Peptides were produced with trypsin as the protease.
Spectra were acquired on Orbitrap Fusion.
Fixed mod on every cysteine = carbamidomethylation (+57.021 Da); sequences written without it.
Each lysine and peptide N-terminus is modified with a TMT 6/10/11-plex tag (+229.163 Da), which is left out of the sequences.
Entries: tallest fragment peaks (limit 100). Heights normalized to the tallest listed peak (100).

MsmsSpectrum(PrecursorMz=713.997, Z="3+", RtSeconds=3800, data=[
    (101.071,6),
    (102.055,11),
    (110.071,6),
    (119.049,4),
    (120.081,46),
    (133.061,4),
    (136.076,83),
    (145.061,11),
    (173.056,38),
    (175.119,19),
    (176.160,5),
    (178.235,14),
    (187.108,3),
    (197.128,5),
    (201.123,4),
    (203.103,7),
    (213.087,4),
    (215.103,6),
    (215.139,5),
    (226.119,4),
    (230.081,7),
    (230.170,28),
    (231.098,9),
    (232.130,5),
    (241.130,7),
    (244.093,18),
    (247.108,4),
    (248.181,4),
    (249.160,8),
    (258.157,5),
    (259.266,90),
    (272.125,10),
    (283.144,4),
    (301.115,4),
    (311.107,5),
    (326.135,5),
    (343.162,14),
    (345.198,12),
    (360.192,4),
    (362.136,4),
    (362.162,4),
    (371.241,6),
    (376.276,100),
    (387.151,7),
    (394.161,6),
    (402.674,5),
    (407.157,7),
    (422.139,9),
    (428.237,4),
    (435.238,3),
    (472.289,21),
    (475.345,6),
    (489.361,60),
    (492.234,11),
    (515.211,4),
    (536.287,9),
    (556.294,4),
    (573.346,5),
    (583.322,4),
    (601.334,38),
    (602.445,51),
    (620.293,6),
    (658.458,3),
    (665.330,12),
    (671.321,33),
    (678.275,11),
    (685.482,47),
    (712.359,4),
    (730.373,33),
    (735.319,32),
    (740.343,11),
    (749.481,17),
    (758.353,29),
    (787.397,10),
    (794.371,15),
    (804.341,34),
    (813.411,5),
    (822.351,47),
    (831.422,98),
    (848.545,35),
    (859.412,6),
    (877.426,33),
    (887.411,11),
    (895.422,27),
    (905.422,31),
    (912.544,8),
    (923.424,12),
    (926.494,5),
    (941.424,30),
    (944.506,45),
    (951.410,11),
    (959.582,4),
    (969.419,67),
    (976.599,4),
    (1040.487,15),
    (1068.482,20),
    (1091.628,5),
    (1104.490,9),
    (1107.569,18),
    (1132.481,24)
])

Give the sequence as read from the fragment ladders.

The neutral mass of the precursor (m/z 713.997, 3+) is 2138.969 Da.

The y series goes from the C-terminus, and its starting value is water plus a proton (19.018):
y1 175.119: +156.101 = R
y3 435.238: +260.119 = a gap consistent with L/I + M(+15.99), or P + Y
y4 536.287: +101.049 = T
y5 665.330: +129.043 = E
y6 794.371: +129.041 = E
y7 895.422: +101.051 = T
End of the y ladder to MH+: 1244.55 = a stretch of undetermined residues

b series from the N-terminal end, starting value H+ (1.007):
b1 345.198: +344.191 = D with the terminal +229.16
b2 492.234: +147.036 = M(+15.99)
b3 620.293: +128.059 = Q
b4 735.319: +115.026 = D
b5 822.351: +87.032 = S
b6 969.419: +147.068 = F
b7 1132.481: +163.062 = Y

Across the two ladders, b 1132.481 to the complement of y 895.422: 113.08 = L/I

Partial sequence: DM[+15.9949]QDSFYLTEET[gap 260.119]R. Each L may be isoleucine.

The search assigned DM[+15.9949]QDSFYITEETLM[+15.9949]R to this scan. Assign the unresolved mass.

The gap of 260.119 is LM[+15.9949], calculated 260.119.
Calculated mass 2138.970 Da; observed 2138.969 Da.

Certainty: confident
Ion assignments:
  831.422 y(7)-CH4SO
  136.076 imm Y
  969.419 b(6)
  822.351 b(5)
  120.081 imm F
  944.506 y(8)-CH4SO
  601.334 y(5)-CH4SO
  804.341 b(5)-H2O
  671.321 b(4)-CH4SO
  730.373 y(6)-CH4SO
  735.319 b(4)
  905.422 b(6)-CH4SO
  941.424 a(6)
  758.353 b(5)-CH4SO
  230.170 cleaved tag
  895.422 y(7)
  1132.481 b(7)
  472.289 y(4)-CH4SO
  1068.482 b(7)-CH4SO
  175.119 y(1)
  1107.569 y(9)-CH4SO
  794.371 y(6)
  345.198 b(1)
  665.330 y(5)
  951.410 b(6)-H2O
  492.234 b(2)
  102.055 imm E
  536.287 y(4)
  1104.490 a(7)
  620.293 b(3)
  101.071 imm Q
  371.241 y(3)-CH4SO
  258.157 y(2)-CH4SO
  556.294 b(3)-CH4SO
  428.237 b(2)-CH4SO
  435.238 y(3)